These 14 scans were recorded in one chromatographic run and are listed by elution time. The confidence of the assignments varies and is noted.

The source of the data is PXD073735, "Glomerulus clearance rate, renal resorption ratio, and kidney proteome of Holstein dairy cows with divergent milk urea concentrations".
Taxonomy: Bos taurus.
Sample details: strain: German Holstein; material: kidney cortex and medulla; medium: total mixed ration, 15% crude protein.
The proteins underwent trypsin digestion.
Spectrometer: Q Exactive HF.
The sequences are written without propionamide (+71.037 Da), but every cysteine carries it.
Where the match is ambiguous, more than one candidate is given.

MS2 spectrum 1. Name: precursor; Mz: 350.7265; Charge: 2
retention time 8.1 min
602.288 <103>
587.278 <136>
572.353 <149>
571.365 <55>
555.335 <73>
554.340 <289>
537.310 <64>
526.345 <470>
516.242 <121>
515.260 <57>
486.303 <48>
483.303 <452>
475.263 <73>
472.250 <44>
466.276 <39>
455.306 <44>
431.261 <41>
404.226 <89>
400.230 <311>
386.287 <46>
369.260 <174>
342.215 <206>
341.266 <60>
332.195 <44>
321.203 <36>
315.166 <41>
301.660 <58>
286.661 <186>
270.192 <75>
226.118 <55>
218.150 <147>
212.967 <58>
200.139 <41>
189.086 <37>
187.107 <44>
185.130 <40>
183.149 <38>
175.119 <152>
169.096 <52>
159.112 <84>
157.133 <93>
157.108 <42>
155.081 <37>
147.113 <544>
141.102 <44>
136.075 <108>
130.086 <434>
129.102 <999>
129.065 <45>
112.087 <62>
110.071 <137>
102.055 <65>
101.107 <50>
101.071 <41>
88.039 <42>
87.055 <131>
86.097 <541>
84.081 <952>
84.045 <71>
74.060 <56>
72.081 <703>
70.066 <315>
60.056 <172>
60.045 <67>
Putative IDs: not identified

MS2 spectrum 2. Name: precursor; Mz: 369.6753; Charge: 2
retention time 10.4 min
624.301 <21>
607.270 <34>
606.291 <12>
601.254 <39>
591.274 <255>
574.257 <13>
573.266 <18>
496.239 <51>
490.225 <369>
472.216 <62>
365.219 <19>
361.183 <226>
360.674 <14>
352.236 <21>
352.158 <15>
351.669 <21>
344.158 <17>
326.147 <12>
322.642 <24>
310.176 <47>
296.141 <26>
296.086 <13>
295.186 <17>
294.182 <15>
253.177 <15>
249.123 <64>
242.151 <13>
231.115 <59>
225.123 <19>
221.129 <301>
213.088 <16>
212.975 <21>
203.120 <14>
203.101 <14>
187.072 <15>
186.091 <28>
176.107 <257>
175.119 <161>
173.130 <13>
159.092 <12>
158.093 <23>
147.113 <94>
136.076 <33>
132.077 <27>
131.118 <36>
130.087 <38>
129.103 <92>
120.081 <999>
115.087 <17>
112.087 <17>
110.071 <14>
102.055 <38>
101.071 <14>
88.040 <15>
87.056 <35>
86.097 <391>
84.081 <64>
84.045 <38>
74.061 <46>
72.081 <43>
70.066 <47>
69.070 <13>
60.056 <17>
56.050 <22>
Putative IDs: not identified

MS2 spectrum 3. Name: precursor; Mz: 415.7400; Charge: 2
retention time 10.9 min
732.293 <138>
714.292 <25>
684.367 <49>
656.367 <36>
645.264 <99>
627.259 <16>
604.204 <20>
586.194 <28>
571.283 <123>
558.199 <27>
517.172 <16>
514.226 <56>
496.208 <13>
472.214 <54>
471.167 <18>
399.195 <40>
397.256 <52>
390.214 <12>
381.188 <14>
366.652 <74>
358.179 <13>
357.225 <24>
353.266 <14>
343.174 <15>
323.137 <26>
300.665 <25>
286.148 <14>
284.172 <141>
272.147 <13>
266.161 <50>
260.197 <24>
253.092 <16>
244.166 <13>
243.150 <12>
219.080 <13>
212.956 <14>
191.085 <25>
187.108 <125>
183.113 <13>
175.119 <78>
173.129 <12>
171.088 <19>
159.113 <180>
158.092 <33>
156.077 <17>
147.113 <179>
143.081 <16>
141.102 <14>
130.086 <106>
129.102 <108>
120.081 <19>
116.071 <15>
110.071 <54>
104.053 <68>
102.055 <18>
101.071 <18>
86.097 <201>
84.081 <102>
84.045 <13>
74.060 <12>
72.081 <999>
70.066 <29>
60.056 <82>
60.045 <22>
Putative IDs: unknown

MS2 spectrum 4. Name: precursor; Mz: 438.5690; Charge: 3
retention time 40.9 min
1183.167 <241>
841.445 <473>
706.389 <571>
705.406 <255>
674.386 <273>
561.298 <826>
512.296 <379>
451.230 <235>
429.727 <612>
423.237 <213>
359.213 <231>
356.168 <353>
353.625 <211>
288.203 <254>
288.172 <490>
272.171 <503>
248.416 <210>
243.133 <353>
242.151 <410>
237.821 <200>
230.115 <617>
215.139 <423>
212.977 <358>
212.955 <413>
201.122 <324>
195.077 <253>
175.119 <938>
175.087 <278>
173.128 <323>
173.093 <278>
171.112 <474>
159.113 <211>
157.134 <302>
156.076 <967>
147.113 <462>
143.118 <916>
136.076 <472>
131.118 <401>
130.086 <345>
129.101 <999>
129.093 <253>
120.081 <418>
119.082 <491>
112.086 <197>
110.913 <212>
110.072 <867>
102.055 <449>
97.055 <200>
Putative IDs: unidentified

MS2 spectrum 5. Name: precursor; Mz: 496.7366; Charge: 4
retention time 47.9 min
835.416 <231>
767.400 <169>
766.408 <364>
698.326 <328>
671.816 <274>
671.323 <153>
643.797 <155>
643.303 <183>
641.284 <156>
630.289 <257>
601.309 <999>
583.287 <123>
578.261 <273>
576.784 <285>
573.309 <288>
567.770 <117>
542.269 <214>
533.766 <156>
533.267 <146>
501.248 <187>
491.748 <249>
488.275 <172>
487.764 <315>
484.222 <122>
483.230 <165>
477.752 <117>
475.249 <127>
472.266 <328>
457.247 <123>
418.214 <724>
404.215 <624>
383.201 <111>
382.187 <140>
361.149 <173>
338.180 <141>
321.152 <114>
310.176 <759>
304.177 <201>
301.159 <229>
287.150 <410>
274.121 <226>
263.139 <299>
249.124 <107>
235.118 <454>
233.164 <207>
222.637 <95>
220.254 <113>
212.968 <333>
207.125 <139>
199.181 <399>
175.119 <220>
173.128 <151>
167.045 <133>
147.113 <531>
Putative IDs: unassigned

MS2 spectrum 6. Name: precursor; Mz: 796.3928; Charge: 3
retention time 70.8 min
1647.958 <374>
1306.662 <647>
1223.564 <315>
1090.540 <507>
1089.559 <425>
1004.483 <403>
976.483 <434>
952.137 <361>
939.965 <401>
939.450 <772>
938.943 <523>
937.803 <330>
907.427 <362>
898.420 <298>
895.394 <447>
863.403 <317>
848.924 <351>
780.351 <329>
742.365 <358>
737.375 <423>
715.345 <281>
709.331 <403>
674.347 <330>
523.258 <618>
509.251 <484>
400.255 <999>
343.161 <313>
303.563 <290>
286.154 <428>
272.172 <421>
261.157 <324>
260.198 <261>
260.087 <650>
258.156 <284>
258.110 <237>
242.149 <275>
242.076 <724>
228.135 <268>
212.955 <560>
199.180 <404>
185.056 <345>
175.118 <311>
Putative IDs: unidentified

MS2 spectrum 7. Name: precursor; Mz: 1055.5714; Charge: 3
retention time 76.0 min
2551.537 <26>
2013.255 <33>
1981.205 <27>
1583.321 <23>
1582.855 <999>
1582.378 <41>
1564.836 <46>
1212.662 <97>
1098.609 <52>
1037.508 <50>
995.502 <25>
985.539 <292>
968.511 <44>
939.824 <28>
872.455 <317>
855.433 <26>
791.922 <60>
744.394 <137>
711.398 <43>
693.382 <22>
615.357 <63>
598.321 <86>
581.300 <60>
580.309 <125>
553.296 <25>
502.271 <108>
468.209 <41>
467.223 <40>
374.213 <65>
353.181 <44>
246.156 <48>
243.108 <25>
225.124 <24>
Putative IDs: unassigned

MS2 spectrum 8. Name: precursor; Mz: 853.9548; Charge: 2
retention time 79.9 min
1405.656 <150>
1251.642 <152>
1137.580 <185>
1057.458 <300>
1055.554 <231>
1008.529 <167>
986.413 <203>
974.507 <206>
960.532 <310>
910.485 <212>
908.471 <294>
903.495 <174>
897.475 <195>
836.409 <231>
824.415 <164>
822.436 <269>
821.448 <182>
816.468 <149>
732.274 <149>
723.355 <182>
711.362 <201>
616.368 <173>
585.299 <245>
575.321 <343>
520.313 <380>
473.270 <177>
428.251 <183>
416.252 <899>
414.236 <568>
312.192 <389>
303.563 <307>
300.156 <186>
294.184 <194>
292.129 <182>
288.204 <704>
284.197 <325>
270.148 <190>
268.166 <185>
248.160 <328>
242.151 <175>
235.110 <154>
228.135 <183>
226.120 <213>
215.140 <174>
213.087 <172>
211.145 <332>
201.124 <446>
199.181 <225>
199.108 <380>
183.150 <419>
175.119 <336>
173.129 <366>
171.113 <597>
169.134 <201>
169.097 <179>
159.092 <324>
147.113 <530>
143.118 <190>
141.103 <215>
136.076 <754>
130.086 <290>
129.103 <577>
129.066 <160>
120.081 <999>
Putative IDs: unassigned

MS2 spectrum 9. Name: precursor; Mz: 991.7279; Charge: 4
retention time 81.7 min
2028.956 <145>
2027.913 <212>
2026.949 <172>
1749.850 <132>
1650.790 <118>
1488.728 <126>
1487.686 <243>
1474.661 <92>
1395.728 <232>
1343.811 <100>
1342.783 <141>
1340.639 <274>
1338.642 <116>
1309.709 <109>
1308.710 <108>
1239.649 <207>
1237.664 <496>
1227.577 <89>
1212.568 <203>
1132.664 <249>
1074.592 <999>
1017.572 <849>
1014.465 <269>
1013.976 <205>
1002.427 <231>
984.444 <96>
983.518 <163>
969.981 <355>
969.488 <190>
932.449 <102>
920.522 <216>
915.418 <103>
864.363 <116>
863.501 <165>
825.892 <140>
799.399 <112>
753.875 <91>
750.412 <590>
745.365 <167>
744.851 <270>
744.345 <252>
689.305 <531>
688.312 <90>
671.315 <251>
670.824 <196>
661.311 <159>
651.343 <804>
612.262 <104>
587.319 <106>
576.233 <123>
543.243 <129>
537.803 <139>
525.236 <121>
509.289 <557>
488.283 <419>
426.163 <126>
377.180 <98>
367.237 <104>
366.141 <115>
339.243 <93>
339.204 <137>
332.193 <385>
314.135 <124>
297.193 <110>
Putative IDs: no reliable match

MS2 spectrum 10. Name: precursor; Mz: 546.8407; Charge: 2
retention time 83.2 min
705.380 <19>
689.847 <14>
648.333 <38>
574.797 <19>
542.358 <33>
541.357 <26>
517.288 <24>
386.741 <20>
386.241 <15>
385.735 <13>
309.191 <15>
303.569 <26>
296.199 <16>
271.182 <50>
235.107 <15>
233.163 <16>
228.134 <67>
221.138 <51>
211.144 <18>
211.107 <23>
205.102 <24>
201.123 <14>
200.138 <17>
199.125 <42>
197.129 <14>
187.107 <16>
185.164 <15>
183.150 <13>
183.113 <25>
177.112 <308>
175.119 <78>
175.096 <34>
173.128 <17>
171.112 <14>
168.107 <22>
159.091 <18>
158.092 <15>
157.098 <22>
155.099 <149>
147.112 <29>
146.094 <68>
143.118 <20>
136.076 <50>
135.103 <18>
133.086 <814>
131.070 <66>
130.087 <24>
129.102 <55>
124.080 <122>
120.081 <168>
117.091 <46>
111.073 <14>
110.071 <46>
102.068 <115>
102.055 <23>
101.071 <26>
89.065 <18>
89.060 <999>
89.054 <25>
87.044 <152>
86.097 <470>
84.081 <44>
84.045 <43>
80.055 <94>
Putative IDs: no peptide assigned

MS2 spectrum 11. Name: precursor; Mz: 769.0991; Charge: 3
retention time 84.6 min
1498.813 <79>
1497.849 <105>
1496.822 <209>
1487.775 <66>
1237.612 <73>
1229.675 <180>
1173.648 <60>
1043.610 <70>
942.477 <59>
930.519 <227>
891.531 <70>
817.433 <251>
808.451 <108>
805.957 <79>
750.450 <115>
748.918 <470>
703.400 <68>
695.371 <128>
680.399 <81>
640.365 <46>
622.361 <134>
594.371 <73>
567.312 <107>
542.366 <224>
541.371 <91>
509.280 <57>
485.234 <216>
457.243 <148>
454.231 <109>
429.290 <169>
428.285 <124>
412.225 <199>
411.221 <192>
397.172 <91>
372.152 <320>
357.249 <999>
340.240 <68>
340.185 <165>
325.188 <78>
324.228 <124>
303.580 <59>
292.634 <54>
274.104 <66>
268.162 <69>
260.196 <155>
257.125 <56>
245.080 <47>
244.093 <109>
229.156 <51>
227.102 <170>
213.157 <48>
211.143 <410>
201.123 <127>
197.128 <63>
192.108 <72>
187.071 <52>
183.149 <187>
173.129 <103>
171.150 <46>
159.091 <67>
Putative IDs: no peptide assigned
Several fragments fit a peptide of similar m/z: GAQDIPLIPGIGEIINTDNIIK (3+, m/z 768.76): b3 257.13, y2 260.20, b4 372.15, b5 485.23, b7 695.37, y6 703.40, b8 808.45, y9 1043.61, y11 1229.68, y14 1496.82

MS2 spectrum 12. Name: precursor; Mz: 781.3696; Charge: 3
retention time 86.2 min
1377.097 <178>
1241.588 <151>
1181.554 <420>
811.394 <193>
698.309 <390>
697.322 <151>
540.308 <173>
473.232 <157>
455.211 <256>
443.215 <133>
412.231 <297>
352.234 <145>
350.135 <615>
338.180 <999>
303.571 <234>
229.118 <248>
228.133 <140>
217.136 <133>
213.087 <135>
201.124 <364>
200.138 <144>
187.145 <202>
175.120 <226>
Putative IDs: unknown

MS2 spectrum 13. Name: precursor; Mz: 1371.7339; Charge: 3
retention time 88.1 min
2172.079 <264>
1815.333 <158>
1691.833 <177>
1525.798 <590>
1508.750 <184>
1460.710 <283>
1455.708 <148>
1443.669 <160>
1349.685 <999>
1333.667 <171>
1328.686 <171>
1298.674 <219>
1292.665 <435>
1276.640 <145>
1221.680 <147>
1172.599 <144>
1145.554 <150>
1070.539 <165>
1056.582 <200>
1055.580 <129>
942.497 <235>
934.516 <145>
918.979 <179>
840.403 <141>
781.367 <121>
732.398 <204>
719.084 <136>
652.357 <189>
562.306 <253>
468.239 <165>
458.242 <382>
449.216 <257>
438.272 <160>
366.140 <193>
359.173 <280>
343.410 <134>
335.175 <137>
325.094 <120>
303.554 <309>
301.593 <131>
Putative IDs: no peptide assigned

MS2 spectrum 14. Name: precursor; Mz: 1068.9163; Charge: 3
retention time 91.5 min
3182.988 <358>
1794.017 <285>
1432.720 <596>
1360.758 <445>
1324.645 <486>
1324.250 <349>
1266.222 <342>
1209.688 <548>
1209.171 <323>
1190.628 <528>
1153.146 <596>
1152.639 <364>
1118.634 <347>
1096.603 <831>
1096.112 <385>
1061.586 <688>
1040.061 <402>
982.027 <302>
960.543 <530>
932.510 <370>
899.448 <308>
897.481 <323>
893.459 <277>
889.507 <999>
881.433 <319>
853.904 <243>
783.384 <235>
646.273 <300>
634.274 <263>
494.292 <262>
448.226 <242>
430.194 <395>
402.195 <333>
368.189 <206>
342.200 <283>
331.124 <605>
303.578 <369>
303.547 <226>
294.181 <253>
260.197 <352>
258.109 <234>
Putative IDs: none found